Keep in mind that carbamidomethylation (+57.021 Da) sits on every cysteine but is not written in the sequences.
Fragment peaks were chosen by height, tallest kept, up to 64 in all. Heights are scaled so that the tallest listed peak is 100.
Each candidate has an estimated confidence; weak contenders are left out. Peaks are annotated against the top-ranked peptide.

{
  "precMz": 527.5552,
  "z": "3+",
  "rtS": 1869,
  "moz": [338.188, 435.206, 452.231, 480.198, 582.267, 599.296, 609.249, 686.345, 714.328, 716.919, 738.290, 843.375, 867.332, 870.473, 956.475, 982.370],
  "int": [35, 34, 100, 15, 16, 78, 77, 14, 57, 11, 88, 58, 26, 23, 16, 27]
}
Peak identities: y2 at 338.188; y3-NH3 at 435.206; y3 at 452.231; y4-NH3 at 582.267; y4 at 599.296; b6 at 609.249; y5 at 714.328; b7 at 738.290; y6 at 843.375; b8 at 867.332; b9 at 982.370
Top candidate: SIPSAEEEDFNYR with an aluminium ion in place of three protons (+23.958 Da); the site is not settled
Probability: 0.90
Measured neutral mass: 1579.644 Da

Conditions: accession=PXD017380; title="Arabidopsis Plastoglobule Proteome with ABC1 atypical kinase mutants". Species sampled: Arabidopsis thaliana. Recorded for this sample: strain: Col-0; time: 2.5 weeks growth; medium: soil, 16 hour photoperiod. Peptides were generated by digestion with trypsin. Measured on Q Exactive.